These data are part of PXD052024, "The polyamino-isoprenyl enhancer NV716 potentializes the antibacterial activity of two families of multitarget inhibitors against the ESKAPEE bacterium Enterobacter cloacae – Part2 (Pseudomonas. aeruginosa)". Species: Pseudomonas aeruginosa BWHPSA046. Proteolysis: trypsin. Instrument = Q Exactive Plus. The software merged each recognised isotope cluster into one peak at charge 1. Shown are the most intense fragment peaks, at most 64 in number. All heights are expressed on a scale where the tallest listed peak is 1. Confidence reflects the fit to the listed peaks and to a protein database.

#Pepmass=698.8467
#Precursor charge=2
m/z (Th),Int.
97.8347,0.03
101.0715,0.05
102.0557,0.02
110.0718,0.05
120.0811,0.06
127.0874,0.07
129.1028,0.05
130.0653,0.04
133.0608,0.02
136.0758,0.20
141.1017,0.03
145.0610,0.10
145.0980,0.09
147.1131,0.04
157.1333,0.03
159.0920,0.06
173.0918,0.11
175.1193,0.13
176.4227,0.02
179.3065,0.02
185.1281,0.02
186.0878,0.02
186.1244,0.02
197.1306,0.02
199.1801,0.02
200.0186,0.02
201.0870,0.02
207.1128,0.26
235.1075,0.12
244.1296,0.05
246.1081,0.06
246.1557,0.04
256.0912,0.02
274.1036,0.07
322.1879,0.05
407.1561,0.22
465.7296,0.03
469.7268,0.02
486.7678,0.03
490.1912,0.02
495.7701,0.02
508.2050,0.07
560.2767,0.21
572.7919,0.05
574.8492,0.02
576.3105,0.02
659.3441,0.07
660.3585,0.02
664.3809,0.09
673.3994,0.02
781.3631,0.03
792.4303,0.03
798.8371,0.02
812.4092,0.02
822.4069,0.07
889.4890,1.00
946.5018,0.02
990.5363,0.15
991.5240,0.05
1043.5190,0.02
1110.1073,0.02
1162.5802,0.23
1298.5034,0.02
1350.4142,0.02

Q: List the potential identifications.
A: AYD[Carbamidomethyl]TPQGTAIFR, high

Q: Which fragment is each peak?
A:
m/z 101.0715: immonium Q
m/z 120.0811: immonium F
m/z 136.0758: immonium Y
m/z 145.0980: internal-TA-CO
m/z 157.1333: internal-AI-CO
m/z 173.0918: internal-TA
m/z 175.1193: y1
m/z 185.1281: internal-AI
m/z 186.0878: internal-QG
m/z 207.1128: a2
m/z 235.1075: b2
m/z 246.1081: internal-D[Carbamidomethyl]T-CO
m/z 256.0912: internal-D[Carbamidomethyl]T-H2O
m/z 274.1036: internal-D[Carbamidomethyl]T
m/z 322.1879: y2
m/z 407.1561: b3
m/z 486.7678: y9-H2O(2+)
m/z 490.1912: b4-H2O
m/z 495.7701: y9(2+)
m/z 508.2050: b4
m/z 572.7919: y10-H2O(2+)
m/z 664.3809: y6
m/z 792.4303: y7
m/z 889.4890: y8
m/z 990.5363: y9
m/z 1162.5802: y10

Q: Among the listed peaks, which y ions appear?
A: y1, y2, y6, y7, y8, y9 and y10.

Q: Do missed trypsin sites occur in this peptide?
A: None.